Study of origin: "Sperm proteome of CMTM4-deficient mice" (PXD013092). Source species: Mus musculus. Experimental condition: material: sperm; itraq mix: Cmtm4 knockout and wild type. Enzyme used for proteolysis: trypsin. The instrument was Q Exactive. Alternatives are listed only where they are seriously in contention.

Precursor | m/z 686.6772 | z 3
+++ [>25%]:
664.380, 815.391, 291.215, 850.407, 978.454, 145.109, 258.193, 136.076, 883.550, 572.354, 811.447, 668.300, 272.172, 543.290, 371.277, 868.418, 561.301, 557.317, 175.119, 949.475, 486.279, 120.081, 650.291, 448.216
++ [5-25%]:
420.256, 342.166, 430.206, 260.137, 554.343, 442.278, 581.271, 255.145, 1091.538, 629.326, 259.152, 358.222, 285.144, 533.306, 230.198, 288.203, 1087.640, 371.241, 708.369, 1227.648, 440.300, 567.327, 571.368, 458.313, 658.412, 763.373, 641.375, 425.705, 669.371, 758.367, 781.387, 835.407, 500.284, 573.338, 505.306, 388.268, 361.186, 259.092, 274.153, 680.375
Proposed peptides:
1. (+144.10)-EGSYSISVLYGEEEVPR: confident, 98%
Modifications: an iTRAQ 4-plex tag on the N-terminus
Formula: C88[13C]3H140N21[15N]O32
Monoisotopic mass: 2057.0075 Da
Cleavages seen: 14 of 16
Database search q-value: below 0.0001
From protein: Filamin-A (Flna, Q8BTM8)
Location: 1516-1532
Protein's organism: Mus musculus
Observed mass: 2057.010 Da
Labelled peaks:
175.119	y1 +R
272.172	y2 +P
371.241	y3 +V
500.284	y4 +E
629.326	y5 +E
758.367	y6 +E
815.391	y7 +G
978.454	y8 +Y
1091.538	y9 +L
274.153	b1 +(+144.10)-E
581.271	b4 +GSY
668.300	b5 +S
781.387	b6 +I
868.418	b7 +S
255.145	y2-17
650.291	b5-18
763.373	b6-18
850.407	b7-18
949.475	b8-18
136.076	imm(Y)
145.109	cleaved tag